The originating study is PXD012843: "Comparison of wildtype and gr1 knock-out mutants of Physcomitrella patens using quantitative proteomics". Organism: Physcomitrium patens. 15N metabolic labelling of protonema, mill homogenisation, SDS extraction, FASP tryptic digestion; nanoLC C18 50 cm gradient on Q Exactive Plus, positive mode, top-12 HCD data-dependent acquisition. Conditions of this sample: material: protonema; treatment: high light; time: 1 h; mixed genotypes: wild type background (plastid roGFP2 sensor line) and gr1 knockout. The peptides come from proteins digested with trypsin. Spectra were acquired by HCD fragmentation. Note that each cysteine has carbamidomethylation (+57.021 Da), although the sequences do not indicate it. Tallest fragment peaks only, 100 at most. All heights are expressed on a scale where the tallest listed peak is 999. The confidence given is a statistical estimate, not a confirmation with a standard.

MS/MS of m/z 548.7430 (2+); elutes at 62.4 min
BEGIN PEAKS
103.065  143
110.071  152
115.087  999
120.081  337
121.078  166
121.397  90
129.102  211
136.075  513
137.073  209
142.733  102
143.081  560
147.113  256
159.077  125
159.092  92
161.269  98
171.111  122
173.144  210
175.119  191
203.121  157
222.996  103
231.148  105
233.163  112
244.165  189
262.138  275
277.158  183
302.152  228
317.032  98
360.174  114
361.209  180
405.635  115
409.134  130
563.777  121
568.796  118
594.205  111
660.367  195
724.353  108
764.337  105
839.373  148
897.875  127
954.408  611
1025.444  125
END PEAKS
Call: AADDDTFVDK (0.99)
Mods: none
Calculated mass: 1095.4720 Da
Precursor mass error: -0.5 ppm
Matched intensity: 46%
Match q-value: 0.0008
Protein match: Rhodanese domain-containing protein (LOC112287651, A9SUK7)
Protein positions: 199-208
Protein's organism: Physcomitrium patens
Precursor neutral mass: 1095.471 Da
Specificity: one end was not made by the enzyme
Residues whose order the peaks leave open: D5-F7
Fragment annotation: a2 at 115.087; y8 at 954.408; b2 at 143.081; Imm-F at 120.081; y2 at 262.138; y1 at 147.113; y1-18 at 129.102; y3 at 361.209; y7 at 839.373; y9 at 1025.444; y6 at 724.353